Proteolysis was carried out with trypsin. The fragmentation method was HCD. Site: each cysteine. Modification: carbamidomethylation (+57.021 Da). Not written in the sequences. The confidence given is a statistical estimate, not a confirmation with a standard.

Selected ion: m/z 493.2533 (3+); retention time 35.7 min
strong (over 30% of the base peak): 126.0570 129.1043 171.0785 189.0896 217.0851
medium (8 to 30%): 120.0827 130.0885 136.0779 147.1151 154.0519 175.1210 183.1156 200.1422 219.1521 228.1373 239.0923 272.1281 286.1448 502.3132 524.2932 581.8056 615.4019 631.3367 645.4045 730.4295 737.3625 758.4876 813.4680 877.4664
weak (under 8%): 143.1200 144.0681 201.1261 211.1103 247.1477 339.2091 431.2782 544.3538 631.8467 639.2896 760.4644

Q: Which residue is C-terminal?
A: K (lysine).

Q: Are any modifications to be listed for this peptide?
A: Yes. On the peptide: oxidation on M7.

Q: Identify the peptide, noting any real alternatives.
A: SEVDGLM[+15.9949]DLARQK (high)

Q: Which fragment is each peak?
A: 129.1043: y(1)-18, 130.0885: y(1)-17, 147.1151: y(1), 189.0896: a(2), 217.0851: b(2), 272.1281: int VDG, 286.1448: int DGL, 431.2782: y(3), 502.3132: y(4), 524.2932: y(9)(2+), 581.8056: y(10)(2+), 615.4019: y(5), 631.3367: y(11)(2+), 730.4295: y(6), 813.4680: y(7)-64, 877.4664: y(7)

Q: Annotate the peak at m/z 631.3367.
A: The ion y(11)(2+) gives the peak at m/z 631.3367; it corresponds to the last 11 residues (VDGLMDLARQK), charge 2+.

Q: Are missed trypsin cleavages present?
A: 1, after R11.

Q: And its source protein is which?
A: Dehydrodolichyl diphosphate synthase complex subunit DHDDS (DHDDS, Q86SQ9), residues 88 to 100.

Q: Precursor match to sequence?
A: Taking 493.2487 as the calculated m/z, the error equals +9.3 ppm.